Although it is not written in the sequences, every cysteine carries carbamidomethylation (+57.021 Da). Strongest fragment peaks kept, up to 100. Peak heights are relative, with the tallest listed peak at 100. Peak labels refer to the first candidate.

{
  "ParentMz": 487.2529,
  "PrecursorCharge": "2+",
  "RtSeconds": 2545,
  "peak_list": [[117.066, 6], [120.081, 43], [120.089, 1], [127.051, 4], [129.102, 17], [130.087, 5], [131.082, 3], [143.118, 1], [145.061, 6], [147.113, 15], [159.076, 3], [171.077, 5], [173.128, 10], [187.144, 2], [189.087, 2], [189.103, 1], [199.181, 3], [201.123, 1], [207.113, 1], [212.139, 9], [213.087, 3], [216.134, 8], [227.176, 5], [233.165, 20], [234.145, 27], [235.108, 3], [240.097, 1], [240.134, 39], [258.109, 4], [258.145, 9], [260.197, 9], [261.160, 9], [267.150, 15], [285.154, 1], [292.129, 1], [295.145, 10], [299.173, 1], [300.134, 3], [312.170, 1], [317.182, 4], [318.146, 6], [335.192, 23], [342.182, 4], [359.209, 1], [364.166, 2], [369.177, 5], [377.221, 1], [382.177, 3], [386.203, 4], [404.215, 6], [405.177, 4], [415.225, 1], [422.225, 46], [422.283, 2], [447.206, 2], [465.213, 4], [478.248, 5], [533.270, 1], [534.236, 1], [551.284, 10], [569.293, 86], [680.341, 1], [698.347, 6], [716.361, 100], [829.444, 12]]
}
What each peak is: 147.113 [y1], 234.145 [y2], 335.192 [y3], 422.225 [y4], 569.293 [y5], 285.154 [y5^2+], 716.361 [y6], 829.444 [y7], 415.225 [y7^2+], 145.061 [b2], 258.145 [b3], 129.102 [y1-18], 130.087 [y1-17], 216.134 [y2-18], 317.182 [y3-18], 404.215 [y4-18], 551.284 [y5-18], 698.347 [y6-18], 127.051 [b2-18], 240.134 [b3-18], 117.066 [a2], 478.248 [p-18^2+], 171.077 [internal ST-18], 173.128 [internal SL-28], 189.087 [internal ST], 201.123 [internal SL], 207.113 [internal FS-28], 233.165 [internal LF-28], 235.108 [internal FS], 261.160 [internal LF], 267.150 [internal FF-28], 295.145 [internal FF], 364.166 [internal FFS-18], 382.177 [internal FFS], 120.081 [F immonium]
Top candidate: GSLFFSTSK [99%]
Molecular formula: C45H68N10O14
Mass error: -0.4 ppm
Cleavages seen: 7 of 8
Protein match: L-lactate dehydrogenase C chain (LDHC, P07864)
Location: 68-76
Observed mass: 972.491 Da

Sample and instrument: The specimen is from Homo sapiens. For these spectra the fragmentation method was HCD.